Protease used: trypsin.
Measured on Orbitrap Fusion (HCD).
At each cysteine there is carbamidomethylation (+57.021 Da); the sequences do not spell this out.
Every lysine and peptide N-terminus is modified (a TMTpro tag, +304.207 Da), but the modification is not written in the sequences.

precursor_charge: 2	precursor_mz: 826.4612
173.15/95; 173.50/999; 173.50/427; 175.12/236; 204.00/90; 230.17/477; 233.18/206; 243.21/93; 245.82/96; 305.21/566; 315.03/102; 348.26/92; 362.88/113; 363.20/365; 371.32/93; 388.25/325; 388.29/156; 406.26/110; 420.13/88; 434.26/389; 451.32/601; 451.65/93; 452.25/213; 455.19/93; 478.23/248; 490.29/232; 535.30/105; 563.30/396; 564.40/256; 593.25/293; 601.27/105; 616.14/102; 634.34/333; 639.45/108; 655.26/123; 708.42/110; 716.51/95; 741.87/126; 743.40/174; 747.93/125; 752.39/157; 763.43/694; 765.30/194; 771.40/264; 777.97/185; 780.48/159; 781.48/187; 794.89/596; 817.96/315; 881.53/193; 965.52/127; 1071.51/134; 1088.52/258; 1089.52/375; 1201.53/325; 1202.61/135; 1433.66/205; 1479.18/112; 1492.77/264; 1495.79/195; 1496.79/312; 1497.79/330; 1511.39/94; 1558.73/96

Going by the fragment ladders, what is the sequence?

Precursor at m/z 826.4612 and 2+, hence neutral mass 1650.908 Da.

y ions in order from the C-terminus, measured from water plus a proton (19.018):
y1 451.32: +432.30 = K(+304.21)
y2 564.40: +113.08 = L/I
y4 780.48: +216.08 = possibly D + T, or E + S
y5 881.53: +101.05 = T
From the last y ion to the intact peptide (MH+): 770.39 = unidentified residues

Beginning at a proton (1.007), read the b ions from the N-terminus:
b1 434.26: +433.25 = E with the terminal +304.21
b2 563.30: +129.04 = E
b3 634.34: +71.04 = A
b4 771.40: +137.06 = H
b? 1088.52: +317.12 = possibly M + W
MH+ minus water minus the last b ion: 545.38 = possibly K(+304.21) + L/I

From these steps alone: EEAHT(216.08 Da)LK. I and L are not distinguished.

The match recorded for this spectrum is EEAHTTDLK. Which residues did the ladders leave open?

The gap of 216.08 is TD, calculated 216.075.
Whole peptide: calculated 1650.907 Da, measured 1650.908.

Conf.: high
Fragment ions:
451.32  y1 +K
564.40  y2 +L
780.48  y4 +TD
881.53  y5 +T
434.26  b1 +E
563.30  b2 +E
634.34  b3 +A
771.40  b4 +H
1088.52  b7 +TTD
406.26  a1
535.30  a2
743.40  a4
817.96  precursor-NH3^2+
455.19  int. HTTD
305.21  cleaved tag